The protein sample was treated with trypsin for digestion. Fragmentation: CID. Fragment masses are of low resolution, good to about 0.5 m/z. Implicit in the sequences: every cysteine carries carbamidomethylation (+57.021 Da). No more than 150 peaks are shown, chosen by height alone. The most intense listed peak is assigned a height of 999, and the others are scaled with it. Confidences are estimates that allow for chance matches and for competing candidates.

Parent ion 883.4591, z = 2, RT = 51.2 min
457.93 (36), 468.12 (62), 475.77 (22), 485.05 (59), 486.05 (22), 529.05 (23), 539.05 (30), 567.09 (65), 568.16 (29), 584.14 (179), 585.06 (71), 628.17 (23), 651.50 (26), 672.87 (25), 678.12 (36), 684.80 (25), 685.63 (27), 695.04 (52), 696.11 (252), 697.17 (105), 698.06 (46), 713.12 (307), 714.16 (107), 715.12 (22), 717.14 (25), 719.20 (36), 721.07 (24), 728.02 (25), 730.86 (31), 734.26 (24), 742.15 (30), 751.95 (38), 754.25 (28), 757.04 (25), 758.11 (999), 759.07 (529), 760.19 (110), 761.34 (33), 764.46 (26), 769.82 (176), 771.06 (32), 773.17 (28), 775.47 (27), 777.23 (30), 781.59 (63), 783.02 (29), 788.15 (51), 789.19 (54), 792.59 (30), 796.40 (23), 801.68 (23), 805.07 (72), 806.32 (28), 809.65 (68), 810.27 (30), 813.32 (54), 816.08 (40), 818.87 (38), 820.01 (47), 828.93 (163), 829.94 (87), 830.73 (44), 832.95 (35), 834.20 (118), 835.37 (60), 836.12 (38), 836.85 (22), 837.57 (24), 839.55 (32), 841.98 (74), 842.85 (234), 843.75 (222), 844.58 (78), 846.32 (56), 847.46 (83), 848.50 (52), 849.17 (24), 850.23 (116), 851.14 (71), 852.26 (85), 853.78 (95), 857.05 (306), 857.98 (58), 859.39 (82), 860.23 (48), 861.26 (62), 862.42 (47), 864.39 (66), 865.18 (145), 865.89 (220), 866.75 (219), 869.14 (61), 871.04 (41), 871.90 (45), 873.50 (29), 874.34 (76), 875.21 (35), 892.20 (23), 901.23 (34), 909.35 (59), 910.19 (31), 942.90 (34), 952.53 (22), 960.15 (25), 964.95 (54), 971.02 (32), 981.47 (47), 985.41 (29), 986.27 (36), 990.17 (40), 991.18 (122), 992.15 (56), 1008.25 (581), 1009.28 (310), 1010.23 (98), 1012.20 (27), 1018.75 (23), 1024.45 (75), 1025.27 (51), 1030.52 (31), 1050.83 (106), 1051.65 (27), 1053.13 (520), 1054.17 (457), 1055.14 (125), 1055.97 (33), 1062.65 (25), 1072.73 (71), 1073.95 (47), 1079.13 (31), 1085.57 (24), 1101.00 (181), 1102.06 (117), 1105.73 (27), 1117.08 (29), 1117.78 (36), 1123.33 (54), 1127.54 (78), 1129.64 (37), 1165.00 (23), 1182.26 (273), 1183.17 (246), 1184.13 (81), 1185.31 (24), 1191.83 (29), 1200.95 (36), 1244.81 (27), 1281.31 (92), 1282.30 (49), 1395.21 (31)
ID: NISGLVEPVVPENENR
Match probability: 90%
Also possible: n/a
Formula: C75H124N22O27 | Calculated monoisotopic mass: 1764.9006 Da | Precursor mass error: +1.7 ppm
Marked peaks: b5 485.05; b5 isotope 486.05; b6-NH3 567.09; b6-NH3 isotope 568.16; b6 584.14; b6 isotope 585.06; b7-NH3 696.11; b7-NH3 isotope 697.17; b7 713.12; b7 isotope 714.16; y6 758.11; y6 isotope 759.07; y14++ 769.82; y7 857.05; y7 isotope 857.98; b9-NH3 892.20; b10-NH3 991.18; b10-NH3 isotope 992.15; b10 1008.25; b10 isotope 1009.28; y9 1053.13; y10 1182.26; y10 isotope 1183.17; y11 1281.31; y11 isotope 1282.30